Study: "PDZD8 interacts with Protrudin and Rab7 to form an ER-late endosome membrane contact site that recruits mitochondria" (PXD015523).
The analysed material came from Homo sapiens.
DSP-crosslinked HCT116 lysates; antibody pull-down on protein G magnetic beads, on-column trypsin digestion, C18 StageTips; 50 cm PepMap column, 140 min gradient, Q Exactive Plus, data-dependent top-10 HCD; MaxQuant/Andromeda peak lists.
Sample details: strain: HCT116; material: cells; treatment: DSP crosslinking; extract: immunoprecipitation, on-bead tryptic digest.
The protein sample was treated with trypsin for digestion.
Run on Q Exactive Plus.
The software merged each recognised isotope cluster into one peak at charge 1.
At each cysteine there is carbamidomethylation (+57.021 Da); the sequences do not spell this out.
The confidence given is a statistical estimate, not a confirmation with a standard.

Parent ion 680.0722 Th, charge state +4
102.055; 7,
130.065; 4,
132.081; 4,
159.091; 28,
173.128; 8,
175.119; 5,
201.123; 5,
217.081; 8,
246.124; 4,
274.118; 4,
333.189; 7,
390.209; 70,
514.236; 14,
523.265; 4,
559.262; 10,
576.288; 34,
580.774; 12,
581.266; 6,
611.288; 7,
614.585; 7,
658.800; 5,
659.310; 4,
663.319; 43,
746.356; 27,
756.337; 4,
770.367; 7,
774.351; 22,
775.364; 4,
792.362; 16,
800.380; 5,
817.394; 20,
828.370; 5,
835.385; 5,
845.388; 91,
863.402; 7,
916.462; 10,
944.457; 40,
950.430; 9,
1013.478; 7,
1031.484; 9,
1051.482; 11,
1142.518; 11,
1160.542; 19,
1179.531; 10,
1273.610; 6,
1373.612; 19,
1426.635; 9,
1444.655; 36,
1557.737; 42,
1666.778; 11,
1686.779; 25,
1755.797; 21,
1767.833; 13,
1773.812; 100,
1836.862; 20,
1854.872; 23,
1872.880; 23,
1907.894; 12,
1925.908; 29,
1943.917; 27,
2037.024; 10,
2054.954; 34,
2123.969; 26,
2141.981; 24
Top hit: N[Deamidated]NRQPYAVSELAGHQTSAESWGTGR
P(correct): 0.50
Lower-ranked matches: NN[Deamidated]RQPYAVSELAGHQTSAESWGTGR (0.30); NNRQ[Deamidated]PYAVSELAGHQTSAESWGTGR (0.15)
Same sequence; the site is what is uncertain.
Protein's organism: Homo sapiens
Neutral mass: 2716.260 Da
Labelled peaks, assuming the first:
102.055; 7 = imm. E,
130.065; 4 = unknown,
132.081; 4 = unknown,
159.091; 28 = imm. W,
173.128; 8 = unknown,
175.119; 5 = y1,
201.123; 5 = unknown,
217.081; 8 = internal SE,
246.124; 4 = internal SW-CO,
274.118; 4 = internal SW,
333.189; 7 = y3,
390.209; 70 = y4,
514.236; 14 = b4,
523.265; 4 = unknown,
559.262; 10 = y5-NH3,
576.288; 34 = y5,
580.774; 12 = b10^2,
581.266; 6 = y11-H2O^2,
611.288; 7 = b5,
614.585; 7 = unknown,
658.800; 5 = y12^2,
659.310; 4 = unknown,
663.319; 43 = y6,
746.356; 27 = a6,
756.337; 4 = b6-H2O,
770.367; 7 = y15-H2O^2,
774.351; 22 = b6,
775.364; 4 = unknown,
792.362; 16 = y7,
800.380; 5 = unknown,
817.394; 20 = a7,
828.370; 5 = unknown,
835.385; 5 = y16-NH3^2,
845.388; 91 = b7,
863.402; 7 = y8,
916.462; 10 = a8,
944.457; 40 = b8,
950.430; 9 = y9,
1013.478; 7 = b9-H2O,
1031.484; 9 = b9,
1051.482; 11 = y10,
1142.518; 11 = b10-H2O,
1160.542; 19 = unknown,
1179.531; 10 = y11,
1273.610; 6 = b11,
1373.612; 19 = y13,
1426.635; 9 = y14-H2O,
1444.655; 36 = y14,
1557.737; 42 = y15,
1666.778; 11 = b15,
1686.779; 25 = y16,
1755.797; 21 = y17-H2O,
1767.833; 13 = b16,
1773.812; 100 = y17,
1836.862; 20 = b17-H2O,
1854.872; 23 = b17,
1872.880; 23 = y18,
1907.894; 12 = b18-H2O,
1925.908; 29 = b18,
1943.917; 27 = y19,
2037.024; 10 = unknown,
2054.954; 34 = b19,
2123.969; 26 = b20-H2O,
2141.981; 24 = b20